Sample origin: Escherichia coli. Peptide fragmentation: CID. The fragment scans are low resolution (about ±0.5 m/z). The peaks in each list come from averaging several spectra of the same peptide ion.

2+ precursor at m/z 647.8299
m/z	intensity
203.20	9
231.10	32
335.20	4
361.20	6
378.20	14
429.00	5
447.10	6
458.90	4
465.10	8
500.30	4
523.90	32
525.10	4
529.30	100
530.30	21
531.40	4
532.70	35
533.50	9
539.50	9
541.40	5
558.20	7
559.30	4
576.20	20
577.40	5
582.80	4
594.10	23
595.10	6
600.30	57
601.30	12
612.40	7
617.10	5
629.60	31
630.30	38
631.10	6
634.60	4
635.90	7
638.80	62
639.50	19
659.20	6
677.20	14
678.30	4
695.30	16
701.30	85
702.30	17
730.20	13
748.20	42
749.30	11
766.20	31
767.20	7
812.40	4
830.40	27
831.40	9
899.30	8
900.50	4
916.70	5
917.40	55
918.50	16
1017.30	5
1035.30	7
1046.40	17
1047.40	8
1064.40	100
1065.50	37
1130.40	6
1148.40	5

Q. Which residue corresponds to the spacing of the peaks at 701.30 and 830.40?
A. A residue mass of 129.04, that of glutamate (E), matches the observed gap of 129.10.

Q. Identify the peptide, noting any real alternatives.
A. TEFSETAPATLK
Certainty: high

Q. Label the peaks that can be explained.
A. 361.20 (y3), 529.30 (y5), 600.30 (y6), 701.30 (y7), 830.40 (y8), 917.40 (y9), 1064.40 (y10), 532.70 (y10++), 231.10 (b2), 378.20 (b3), 465.10 (b4), 594.10 (b5), 695.30 (b6), 766.20 (b7), 1035.30 (b10), 1148.40 (b11), 812.40 (y8-H2O), 899.30 (y9-H2O), 1046.40 (y10-H2O), 447.10 (b4-H2O), 576.20 (b5-H2O), 677.20 (b6-H2O), 748.20 (b7-H2O), 1017.30 (b10-H2O), 1130.40 (b11-H2O), 203.20 (a2), 638.80 (p-H2O++), 530.30 (y5 M+1), 595.10 (b5 M+1), 601.30 (y6 M+1), 678.30 (b6-H2O M+1), 702.30 (y7 M+1), 749.30 (b7-H2O M+1), 767.20 (b7 M+1), 831.40 (y8 M+1), 918.50 (y9 M+1), 1047.40 (y10-H2O M+1), 1065.50 (y10 M+1)

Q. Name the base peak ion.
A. m/z 529.30 is y5: the last 5 residues (PATLK), charge 1+.